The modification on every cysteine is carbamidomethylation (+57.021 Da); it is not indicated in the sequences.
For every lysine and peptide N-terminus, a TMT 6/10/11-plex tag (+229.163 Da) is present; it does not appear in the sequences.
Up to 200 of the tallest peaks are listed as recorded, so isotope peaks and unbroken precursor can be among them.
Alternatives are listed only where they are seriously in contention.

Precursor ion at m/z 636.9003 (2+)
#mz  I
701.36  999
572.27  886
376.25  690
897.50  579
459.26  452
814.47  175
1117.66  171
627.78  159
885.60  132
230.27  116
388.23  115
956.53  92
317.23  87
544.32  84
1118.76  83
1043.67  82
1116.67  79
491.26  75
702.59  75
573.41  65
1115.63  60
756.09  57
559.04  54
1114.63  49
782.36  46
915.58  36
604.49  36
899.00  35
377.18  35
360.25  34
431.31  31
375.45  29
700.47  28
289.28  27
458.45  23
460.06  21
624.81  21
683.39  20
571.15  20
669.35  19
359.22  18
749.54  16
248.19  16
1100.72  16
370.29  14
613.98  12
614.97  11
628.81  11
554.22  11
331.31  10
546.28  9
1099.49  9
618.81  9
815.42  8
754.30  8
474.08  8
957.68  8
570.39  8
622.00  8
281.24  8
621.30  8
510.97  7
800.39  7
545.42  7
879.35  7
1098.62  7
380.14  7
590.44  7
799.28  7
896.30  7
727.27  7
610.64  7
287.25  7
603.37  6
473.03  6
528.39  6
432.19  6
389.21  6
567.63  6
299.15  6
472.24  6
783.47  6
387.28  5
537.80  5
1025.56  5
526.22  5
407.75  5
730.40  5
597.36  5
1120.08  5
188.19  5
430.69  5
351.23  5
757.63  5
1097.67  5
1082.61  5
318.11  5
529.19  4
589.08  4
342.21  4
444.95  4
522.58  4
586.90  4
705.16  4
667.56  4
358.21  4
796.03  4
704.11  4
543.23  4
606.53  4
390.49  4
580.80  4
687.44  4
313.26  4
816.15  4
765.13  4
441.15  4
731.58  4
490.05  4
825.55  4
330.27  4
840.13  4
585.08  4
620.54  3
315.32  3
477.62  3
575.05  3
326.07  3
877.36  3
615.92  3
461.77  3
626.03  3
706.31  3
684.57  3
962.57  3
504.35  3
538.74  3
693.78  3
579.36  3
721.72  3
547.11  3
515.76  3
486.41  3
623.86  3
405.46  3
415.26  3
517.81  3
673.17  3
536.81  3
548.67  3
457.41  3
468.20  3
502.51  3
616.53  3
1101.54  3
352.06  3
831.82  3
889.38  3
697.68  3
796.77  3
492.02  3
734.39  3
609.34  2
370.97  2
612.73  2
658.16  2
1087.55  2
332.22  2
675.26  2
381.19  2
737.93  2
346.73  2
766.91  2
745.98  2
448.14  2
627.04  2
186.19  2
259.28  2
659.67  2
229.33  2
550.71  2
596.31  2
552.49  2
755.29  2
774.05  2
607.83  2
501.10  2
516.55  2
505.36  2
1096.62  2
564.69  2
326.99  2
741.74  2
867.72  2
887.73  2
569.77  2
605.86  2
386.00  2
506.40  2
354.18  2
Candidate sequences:
1) SAALPLDK, probability 0.99
PTMs: only the fixed ones | Formula: C52[13C]8H103N11[15N]2O16 | Theoretical neutral mass: 1271.7855 Da | Explained intensity: 74% | Source protein: phosphoglucomutase (alpha-D-glucose-1,6-bisphosphate-dependent) (PAPYR_7324, A0ABQ8UIK5) | Residues: 401-408 | Protein's organism: Paratrimastix pyriformis | Precursor neutral mass: 1271.786 Da
Ions assigned: 289.28: a1, 317.23: b1, 360.25: a2, 376.25: y1, 377.18: y1 isotope, 388.23: b2, 389.21: b2 isotope, 431.31: a3, 459.26: b3, 460.06: b3 isotope, 491.26: y2, 544.32: a4, 572.27: b4, 573.41: b4 isotope, 604.49: y3, 627.78: precursor-H2O++, 683.39: y4-H2O, 684.57: y4-H2O isotope, 701.36: y4, 782.36: b6, 783.47: b6 isotope, 814.47: y5, 815.42: y5 isotope, 885.60: y6, 897.50: b7, 956.53: y7, 957.68: y7 isotope

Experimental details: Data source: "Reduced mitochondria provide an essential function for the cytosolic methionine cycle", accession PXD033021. Sample: Paratrimastix pyriformis. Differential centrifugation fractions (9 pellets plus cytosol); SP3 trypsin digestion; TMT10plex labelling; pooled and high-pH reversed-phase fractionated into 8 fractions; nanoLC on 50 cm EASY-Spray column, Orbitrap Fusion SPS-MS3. Sample conditions: material: cells; tmt channels: differential centrifugation subcellular fractions (LOPIT). The proteins were cleaved with trypsin. MS instrument: Orbitrap Fusion | fragmentation: CID. Fragments were measured at unit resolution, so match them within 0.5 m/z.